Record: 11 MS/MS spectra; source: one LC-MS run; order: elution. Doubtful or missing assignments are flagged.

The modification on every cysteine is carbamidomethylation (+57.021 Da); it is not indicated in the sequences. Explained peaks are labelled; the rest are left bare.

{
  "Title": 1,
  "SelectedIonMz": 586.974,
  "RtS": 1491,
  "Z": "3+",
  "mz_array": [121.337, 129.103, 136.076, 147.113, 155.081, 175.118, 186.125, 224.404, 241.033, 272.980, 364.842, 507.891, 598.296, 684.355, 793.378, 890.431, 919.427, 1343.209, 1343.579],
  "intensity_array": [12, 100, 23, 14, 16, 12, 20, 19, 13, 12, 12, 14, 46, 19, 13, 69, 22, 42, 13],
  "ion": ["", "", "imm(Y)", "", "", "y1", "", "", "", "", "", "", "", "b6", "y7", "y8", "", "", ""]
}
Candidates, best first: {"KPYTGHLAPGVADEFR selected as M+1": "probable, 90%"}
Share of listed intensity explained: 28%
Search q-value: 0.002

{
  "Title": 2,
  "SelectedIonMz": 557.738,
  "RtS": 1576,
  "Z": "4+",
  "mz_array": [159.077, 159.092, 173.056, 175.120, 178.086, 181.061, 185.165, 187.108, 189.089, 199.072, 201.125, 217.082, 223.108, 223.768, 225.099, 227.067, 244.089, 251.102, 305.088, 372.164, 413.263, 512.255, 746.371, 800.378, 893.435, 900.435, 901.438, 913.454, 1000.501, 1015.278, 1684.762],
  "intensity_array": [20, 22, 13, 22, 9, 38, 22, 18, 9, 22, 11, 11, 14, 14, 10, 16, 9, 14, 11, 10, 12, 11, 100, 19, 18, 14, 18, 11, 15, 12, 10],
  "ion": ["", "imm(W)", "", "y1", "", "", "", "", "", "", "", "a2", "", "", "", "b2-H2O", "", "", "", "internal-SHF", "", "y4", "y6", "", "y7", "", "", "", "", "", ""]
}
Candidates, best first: {"EDYSADGDAWSHFPHEHAR selected as M+1": "possible, 60%", "another sequence or form": "possible, 40%"}

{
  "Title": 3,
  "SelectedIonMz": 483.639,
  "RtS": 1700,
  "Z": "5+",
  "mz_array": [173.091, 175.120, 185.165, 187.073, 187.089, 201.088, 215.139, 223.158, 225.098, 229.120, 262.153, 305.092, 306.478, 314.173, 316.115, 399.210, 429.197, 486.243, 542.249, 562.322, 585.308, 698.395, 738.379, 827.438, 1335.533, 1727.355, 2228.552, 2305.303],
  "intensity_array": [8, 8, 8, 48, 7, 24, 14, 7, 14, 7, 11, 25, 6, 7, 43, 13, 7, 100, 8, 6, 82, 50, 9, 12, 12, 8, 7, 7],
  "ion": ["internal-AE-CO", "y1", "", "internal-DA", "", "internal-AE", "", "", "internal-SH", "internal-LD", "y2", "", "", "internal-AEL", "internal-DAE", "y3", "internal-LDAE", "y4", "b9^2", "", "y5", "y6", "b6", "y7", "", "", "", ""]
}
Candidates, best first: {"KEIETHCANFGLDAELVSHSR selected as M+1": "probable, 90%"}
Share of listed intensity explained: 81%
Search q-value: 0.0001

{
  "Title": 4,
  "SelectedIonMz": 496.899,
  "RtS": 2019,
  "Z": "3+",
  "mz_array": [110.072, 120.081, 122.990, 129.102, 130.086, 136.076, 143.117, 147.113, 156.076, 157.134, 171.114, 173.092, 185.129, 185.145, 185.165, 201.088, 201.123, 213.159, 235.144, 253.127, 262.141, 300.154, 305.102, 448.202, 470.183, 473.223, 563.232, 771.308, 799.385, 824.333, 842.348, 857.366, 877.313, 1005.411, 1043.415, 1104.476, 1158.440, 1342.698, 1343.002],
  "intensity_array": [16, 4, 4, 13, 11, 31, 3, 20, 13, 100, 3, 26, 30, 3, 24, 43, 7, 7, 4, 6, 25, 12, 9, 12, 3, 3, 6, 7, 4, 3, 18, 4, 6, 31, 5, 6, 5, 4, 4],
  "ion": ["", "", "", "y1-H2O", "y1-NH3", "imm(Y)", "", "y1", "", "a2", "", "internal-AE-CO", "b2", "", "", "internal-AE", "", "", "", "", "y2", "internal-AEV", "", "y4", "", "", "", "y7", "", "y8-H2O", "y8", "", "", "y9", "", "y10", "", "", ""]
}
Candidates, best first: {"ALAEVYASVDGEDK plus a sodium ion in place of a proton (+21.982 Da), site not determined": "probable, 90%"}

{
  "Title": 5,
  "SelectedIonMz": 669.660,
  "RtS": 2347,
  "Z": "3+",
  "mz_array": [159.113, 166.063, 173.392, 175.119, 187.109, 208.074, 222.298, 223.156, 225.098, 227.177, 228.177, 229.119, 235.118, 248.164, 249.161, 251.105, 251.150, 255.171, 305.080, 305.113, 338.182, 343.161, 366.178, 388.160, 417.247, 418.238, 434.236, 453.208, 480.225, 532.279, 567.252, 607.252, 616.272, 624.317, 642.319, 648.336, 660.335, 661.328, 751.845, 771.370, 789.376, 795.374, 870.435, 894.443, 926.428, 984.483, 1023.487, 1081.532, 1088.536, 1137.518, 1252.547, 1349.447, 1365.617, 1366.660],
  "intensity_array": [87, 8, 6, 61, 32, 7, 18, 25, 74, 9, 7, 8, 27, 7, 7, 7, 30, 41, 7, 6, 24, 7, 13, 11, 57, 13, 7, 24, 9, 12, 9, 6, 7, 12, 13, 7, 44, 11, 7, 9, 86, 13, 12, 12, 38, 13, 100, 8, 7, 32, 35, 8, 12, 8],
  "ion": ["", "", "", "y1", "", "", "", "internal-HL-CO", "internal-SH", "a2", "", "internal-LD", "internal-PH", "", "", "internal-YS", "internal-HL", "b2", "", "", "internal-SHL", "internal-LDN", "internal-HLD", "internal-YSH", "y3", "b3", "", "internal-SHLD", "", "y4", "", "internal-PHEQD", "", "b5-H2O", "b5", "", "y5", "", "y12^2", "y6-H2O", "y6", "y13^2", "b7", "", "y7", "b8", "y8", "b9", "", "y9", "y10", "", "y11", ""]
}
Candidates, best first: {"[Formyl]-ILYSHLDNPHEQDIER": "probable, 90%"}
Share of listed intensity explained: 76%
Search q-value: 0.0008

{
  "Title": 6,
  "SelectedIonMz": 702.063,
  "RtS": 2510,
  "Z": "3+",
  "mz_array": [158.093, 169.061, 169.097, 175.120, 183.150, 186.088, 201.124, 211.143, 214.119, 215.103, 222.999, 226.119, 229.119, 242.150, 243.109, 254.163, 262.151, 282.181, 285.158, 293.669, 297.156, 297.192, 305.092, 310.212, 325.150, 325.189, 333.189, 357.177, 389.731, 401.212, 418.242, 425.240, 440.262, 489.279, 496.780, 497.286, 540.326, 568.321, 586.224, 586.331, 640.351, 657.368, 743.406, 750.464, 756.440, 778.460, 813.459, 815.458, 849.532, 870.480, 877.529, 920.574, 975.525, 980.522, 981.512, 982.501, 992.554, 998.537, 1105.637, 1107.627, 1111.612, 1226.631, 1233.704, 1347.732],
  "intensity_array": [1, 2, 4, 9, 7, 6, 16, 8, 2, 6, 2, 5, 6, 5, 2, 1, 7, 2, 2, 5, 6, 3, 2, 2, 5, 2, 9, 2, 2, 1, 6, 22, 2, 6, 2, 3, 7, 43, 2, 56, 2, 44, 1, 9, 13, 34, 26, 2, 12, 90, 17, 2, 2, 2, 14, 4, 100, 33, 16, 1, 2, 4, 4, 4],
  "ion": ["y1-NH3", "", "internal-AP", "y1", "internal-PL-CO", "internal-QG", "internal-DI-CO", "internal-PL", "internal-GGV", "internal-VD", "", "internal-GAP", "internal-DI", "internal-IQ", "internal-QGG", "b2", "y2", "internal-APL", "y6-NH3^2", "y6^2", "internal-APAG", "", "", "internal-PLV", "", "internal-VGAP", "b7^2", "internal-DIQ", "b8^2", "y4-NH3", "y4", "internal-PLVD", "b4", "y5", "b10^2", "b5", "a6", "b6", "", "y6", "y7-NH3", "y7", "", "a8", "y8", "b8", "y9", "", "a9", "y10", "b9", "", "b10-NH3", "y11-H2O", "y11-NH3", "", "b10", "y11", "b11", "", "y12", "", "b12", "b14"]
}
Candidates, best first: {"RPSVGAPLVDIQGGVAPAGVSR selected as M+1": "probable, 90%"}
Share of listed intensity explained: 96%

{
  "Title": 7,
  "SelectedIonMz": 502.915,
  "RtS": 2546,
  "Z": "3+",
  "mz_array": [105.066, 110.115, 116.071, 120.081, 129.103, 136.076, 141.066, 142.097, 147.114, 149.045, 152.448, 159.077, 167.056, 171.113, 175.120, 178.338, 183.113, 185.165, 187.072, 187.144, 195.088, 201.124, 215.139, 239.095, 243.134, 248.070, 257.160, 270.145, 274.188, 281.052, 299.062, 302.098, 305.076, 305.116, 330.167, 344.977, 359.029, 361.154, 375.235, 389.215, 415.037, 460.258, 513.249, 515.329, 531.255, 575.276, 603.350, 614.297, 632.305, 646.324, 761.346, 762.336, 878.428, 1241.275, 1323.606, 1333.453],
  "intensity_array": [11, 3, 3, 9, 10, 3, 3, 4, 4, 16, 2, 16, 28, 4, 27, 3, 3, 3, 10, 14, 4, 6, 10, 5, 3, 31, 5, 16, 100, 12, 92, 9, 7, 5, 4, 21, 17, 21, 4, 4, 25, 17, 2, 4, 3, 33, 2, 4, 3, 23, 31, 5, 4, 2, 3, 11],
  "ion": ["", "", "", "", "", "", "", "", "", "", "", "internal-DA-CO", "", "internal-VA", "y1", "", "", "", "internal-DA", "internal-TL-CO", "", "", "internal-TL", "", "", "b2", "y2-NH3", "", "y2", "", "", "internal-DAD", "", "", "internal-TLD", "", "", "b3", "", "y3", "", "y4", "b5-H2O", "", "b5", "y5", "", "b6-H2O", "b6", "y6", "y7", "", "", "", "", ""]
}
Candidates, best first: {"SCIVATLDADADVR selected as M+1": "confident, 99%"}
Share of listed intensity explained: 51%
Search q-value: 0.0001

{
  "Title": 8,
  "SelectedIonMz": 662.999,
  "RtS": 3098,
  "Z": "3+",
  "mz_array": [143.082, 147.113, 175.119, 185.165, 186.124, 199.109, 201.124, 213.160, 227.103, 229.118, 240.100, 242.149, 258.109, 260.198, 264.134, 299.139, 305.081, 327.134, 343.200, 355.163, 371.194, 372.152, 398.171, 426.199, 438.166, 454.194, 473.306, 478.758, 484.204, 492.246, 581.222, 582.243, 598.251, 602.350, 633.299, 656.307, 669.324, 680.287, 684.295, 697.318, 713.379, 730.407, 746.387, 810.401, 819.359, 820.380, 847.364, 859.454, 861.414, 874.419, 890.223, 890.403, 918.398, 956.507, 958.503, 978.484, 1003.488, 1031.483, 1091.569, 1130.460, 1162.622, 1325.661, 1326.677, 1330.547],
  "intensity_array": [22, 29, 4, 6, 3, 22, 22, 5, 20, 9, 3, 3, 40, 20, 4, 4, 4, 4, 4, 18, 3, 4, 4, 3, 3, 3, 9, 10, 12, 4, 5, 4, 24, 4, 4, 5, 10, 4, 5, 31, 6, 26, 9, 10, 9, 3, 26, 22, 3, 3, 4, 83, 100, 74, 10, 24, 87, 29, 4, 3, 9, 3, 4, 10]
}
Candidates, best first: unidentified

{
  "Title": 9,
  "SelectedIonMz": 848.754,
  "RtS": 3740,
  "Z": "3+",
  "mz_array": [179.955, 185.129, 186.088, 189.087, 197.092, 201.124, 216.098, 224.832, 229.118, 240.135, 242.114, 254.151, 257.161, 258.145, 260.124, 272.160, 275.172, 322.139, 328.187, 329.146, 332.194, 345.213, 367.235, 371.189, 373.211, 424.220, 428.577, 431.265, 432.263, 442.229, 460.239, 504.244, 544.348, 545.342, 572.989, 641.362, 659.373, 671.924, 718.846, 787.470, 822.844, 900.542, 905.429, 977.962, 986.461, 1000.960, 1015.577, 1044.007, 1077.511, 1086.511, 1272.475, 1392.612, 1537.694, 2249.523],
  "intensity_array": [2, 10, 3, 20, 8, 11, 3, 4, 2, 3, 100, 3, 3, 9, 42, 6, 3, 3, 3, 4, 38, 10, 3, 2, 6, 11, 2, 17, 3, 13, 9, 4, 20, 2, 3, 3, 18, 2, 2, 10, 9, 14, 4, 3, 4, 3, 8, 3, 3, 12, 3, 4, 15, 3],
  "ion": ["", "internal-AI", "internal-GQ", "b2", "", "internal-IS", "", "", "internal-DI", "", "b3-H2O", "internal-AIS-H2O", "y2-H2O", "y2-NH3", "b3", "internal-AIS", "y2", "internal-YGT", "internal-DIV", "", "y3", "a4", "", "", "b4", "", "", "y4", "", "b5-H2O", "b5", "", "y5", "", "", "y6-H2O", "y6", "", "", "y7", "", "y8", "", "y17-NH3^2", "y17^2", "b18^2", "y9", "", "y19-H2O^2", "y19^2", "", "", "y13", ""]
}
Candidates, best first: {"STAISLYGTLPEEEDIKDIVGQK plus a calcium ion in place of two protons (+37.947 Da), site not determined": "probable, 90%"}

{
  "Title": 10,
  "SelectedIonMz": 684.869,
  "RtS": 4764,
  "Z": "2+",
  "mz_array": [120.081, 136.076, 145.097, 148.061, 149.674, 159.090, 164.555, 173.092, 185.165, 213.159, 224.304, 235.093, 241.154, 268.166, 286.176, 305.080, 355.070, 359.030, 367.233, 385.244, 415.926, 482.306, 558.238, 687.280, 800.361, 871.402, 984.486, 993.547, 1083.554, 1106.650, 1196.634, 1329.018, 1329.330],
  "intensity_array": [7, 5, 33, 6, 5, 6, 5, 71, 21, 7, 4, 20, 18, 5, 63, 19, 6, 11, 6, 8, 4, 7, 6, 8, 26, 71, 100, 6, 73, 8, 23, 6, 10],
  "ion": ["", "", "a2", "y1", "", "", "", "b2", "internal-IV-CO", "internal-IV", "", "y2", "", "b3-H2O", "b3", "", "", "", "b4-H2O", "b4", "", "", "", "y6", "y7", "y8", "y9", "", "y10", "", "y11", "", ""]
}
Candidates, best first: {"TAIVLALESTLSE and a sodium ion in place of a proton (+21.982 Da), position not fixed by the fragments": "probable, 90%"}

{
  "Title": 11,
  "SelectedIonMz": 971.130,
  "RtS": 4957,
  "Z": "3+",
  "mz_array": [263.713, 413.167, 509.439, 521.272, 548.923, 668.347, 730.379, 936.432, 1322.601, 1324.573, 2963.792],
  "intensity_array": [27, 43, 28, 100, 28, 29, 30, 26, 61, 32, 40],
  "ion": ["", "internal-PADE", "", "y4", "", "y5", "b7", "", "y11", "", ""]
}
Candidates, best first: {"EMTAILALPADEWFPANQEDFPYNK selected as M+1": "possible, 60%", "another sequence or form": "possible, 40%"}

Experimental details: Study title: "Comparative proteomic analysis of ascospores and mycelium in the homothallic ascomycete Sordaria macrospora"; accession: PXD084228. This one is from Sordaria macrospora. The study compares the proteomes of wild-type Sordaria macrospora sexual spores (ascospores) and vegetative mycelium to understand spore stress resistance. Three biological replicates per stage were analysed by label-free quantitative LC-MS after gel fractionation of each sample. Experimental condition: genotype: wild type; medium: SWG medium. Proteolysis: trypsin. Instrument = Q Exactive HF; fragmentation = HCD.